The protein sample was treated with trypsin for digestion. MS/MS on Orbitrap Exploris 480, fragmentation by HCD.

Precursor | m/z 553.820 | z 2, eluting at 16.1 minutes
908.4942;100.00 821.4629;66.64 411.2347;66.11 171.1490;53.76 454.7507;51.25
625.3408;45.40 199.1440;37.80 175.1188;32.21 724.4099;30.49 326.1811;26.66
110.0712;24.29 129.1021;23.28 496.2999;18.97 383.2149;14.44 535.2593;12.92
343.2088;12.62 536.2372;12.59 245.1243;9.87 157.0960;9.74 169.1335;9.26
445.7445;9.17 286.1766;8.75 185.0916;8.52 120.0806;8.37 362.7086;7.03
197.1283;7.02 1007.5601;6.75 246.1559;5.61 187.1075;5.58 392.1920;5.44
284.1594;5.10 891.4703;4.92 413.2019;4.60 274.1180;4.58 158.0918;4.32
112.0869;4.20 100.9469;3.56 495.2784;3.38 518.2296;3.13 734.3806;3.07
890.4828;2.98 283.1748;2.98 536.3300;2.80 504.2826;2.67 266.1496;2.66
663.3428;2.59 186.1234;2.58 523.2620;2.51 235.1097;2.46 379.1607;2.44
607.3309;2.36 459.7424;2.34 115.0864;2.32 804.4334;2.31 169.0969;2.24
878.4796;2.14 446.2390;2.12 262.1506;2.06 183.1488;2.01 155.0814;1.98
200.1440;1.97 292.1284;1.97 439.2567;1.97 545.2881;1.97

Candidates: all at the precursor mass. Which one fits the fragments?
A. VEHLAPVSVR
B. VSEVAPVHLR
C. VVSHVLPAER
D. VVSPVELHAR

D

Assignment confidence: 99%
Fragment matches: immonium H (110.0712); immonium R-NH3 (112.0869); SP-CO internal (157.0960); y1-NH3 (158.0918); VS-H2O internal (169.0969); PV-CO internal (169.1335); a2 (171.1490); y1 (175.1188); SP internal (185.0916); VS internal (187.1075); PV internal (197.1283); b2 (199.1440); y2 (246.1559); VSP-H2O internal (266.1496); VSP internal (284.1594); b3 (286.1766); y6^2 (362.7086); y3 (383.2149); y7^2 (411.2347); SPVE internal (413.2019); PVEL internal (439.2567); y8-H2O^2 (445.7445); y8-NH3^2 (446.2390); y8^2 (454.7507); y9-H2O^2 (495.2784); y4 (496.2999); y9^2 (504.2826); y5-H2O (607.3309); y5 (625.3408); y7-NH3 (804.4334); y7 (821.4629); y8-H2O (890.4828); y8-NH3 (891.4703); y8 (908.4942); y9 (1007.5601)